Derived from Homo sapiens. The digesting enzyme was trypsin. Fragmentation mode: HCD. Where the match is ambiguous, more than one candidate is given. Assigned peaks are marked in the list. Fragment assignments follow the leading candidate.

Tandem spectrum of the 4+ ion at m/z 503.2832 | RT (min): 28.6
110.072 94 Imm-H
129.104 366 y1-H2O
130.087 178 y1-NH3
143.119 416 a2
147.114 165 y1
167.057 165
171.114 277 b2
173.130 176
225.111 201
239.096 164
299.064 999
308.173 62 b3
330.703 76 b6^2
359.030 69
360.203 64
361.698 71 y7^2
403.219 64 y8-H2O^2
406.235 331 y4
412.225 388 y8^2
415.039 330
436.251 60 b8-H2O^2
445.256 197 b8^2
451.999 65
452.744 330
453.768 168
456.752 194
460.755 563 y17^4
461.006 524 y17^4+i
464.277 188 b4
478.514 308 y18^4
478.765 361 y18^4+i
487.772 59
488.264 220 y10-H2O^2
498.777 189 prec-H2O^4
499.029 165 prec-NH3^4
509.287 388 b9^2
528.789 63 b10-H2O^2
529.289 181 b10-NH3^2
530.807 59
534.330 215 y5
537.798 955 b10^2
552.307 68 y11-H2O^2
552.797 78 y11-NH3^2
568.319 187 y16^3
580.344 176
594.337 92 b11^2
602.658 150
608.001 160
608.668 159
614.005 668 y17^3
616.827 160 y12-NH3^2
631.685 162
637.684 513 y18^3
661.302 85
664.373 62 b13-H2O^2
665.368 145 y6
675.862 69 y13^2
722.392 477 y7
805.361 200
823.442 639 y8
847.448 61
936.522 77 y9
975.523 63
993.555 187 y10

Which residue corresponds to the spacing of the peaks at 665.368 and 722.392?
Taking the difference yields 57.024, in agreement with glycine (G), residue mass 57.021.

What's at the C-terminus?
K = lysine.

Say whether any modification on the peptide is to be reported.
No modifications to list.

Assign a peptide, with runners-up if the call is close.
#1 VAHRPVTQQGLTGMKTGTK, probability 99%